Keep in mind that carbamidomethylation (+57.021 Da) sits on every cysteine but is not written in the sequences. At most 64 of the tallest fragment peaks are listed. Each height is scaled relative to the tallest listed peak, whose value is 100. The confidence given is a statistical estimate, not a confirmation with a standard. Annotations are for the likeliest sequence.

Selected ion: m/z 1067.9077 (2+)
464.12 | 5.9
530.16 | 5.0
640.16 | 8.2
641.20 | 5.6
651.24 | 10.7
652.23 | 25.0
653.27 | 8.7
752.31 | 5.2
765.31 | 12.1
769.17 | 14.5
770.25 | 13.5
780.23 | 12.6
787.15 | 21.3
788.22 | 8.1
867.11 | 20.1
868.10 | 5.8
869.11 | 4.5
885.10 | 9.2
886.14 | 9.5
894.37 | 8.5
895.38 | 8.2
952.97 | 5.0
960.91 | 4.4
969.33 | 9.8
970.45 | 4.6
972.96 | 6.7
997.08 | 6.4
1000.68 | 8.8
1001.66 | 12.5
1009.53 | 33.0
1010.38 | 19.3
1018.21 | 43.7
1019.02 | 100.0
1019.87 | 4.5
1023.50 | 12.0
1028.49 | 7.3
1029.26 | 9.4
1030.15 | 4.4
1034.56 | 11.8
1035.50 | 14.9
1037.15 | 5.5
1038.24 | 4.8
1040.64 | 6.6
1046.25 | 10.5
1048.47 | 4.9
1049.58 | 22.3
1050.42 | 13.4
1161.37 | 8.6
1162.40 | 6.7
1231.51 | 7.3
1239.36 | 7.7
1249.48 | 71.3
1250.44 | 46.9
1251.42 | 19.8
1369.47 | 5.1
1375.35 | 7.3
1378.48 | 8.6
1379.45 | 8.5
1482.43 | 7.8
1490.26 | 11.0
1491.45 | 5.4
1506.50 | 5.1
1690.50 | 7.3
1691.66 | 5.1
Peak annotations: 464.12 = y4, 530.16 = b5-H3PO4, 652.23 = y6, 653.27 = y6 13C, 765.31 = y7, 787.15 = b7-H3PO4, 788.22 = b7-H3PO4 13C, 867.11 = b7-H2O, 885.10 = b7, 894.37 = y8, 1018.21 = parent-H3PO4^2, 1023.50 = y9, 1231.51 = y11-H2O, 1249.48 = y11, 1250.44 = y11 13C, 1369.47 = b11, 1378.48 = y12, 1379.45 = y12 13C, 1482.43 = b12, 1506.50 = y13
Top candidate: ES(+79.97)ESDQEPEEEIGMTSEK selected as M+1
Estimated probability: 90%
Runners-up: ETDVAEDDVDS(+79.97)VEEM(+15.99)EVK (5%)
The fragments do not clearly separate these candidates.
Molecular formula: C81H129N20O43PS
Bonds covered: 8 of 17
Precursor neutral mass: 2133.801 Da (M+1 peak)
Residues the ladder does not order: E1-D5, P8-E9, G13-M14, T15-K18

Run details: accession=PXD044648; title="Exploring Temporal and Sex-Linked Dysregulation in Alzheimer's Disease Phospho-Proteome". The sample is from Mus musculus. Hippocampus lysed in 2% SDS with protease/phosphatase inhibitors, FASP digestion with LysC/trypsin, C18 desalting, TiO2 phosphopeptide enrichment; 300 ng injected, randomized; NanoAcquity UPLC with Orbitrap Elite LC-MS/MS. Conditions of this sample: material: hippocampus; time: 9 months of age; extract: TiO2-enriched phosphopeptides. The digest was prepared with trypsin. Mass spectrometer LTQ Orbitrap Elite, fragmentation CID. The fragment scans are low resolution (about ±0.5 m/z).